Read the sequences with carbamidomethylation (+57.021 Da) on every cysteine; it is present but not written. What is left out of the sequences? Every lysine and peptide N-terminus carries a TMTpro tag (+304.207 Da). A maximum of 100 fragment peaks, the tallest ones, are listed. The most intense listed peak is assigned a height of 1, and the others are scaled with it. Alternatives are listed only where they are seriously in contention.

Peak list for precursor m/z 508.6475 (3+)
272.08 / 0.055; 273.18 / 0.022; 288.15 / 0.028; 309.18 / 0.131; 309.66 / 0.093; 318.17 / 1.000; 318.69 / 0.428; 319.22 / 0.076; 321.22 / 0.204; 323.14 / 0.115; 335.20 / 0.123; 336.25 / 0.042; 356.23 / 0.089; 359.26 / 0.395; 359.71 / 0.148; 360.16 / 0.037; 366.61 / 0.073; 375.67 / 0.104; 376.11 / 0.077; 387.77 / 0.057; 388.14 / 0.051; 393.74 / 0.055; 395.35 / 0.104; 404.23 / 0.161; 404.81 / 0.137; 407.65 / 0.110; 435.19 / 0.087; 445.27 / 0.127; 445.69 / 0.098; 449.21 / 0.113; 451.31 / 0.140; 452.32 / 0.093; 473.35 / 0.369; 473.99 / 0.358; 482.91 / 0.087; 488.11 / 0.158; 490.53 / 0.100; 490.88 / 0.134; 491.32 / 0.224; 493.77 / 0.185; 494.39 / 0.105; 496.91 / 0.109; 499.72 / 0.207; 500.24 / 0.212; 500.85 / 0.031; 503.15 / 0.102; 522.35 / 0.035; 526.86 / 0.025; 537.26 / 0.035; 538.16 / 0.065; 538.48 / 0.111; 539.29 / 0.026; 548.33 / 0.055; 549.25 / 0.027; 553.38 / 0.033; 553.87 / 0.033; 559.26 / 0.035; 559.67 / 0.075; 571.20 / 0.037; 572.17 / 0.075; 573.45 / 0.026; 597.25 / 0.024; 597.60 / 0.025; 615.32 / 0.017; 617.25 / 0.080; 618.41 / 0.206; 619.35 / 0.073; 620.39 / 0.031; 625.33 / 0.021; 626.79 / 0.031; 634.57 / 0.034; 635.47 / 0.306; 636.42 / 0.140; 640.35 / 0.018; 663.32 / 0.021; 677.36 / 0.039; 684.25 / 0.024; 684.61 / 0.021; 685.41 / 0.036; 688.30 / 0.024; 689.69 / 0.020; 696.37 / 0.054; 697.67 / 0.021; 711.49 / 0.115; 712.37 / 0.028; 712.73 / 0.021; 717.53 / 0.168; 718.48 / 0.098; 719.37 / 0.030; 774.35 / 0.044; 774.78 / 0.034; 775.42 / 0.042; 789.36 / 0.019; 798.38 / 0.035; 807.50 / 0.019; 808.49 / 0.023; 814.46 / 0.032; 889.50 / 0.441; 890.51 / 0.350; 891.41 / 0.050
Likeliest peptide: VTLVGDPSK, high
PTMs: only the fixed ones
Precursor mass error: -0.6 ppm
Intensity explained: 34%
Bonds covered: 6 of 8
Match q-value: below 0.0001
Precursor neutral mass: 1522.921 Da
Stretches of unproven order: V1-L3
Matched peaks: y3++ (318.17) | b4++ (359.26) | y4++ (375.67) | b1 or y5++ (404.23) | y1 (451.31) | b7++ (493.77) | y2 (538.48) | y2 isotope (539.29) | b3 (618.41) | b3 isotope (619.35) | y3 (635.47) | y3 isotope (636.42) | b4 (717.53) | b4 isotope (718.48) | y5 (807.50) | b6 (889.50)

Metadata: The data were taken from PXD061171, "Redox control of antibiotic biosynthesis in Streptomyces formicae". The biological source of the sample is Streptomyces formicae. Digestion of the proteins employed trypsin. Instrument and fragmentation method: Orbitrap Eclipse, CID. Low-resolution MS/MS; allow 0.5 m/z on fragment masses.